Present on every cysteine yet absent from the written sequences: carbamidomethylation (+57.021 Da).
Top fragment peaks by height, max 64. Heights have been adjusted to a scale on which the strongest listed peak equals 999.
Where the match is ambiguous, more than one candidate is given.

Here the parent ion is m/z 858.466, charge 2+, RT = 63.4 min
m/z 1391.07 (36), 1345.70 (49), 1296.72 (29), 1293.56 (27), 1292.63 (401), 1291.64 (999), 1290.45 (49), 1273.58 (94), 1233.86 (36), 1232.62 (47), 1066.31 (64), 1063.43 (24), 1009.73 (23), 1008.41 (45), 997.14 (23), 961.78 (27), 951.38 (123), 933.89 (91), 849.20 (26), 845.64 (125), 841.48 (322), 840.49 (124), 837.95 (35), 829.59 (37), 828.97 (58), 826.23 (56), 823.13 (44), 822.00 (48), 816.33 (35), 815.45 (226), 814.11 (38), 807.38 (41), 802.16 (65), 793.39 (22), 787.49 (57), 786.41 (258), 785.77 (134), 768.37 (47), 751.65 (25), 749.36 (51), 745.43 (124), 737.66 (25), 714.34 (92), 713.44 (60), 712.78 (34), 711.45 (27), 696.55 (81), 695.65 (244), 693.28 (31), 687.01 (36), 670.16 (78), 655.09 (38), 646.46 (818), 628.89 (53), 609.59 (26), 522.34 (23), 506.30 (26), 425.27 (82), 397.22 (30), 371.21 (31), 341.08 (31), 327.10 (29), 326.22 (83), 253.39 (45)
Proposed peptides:
1) LLVVPQDGSHWLSMK(+6.02), 0.99
Modifications: a heavy SILAC label on K15 | Molecular formula: C72[13C]6H124N20O21S | Share of listed intensity explained: 54% | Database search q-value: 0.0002 | Precursor neutral mass: 1714.917 Da | Order not fixed by the main ion series: G8-S9, S13-K15
Marked peaks: y(3) 371.21 | y(5) 670.16 | y(6) 807.38 | y(8) 951.38 | y(9) 1066.31 | y(11) 1291.64 | y(11)++ 646.46 | y(12)++ 695.65 | y(13)++ 745.43 | b(3) 326.22 | b(4) 425.27 | b(5) 522.34 | b(11) 1232.62 | b(12) 1345.70 | y(11)-H2O 1273.58 | a(4) 397.22 | y(11) isotope 1292.63

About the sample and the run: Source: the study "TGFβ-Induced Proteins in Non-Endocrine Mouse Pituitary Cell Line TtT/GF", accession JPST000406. The sample originates from Mus musculus. Recorded for this sample: strain: TtT/GF; material: cultured cells; silac mix: vehicle (light) and SB431542 TGFβ receptor I inhibitor (heavy); fraction: fraction 15. Proteins were cut into peptides with trypsin. The instrument in this experiment was LTQ Orbitrap. Low-resolution MS/MS; allow 0.5 m/z on fragment masses.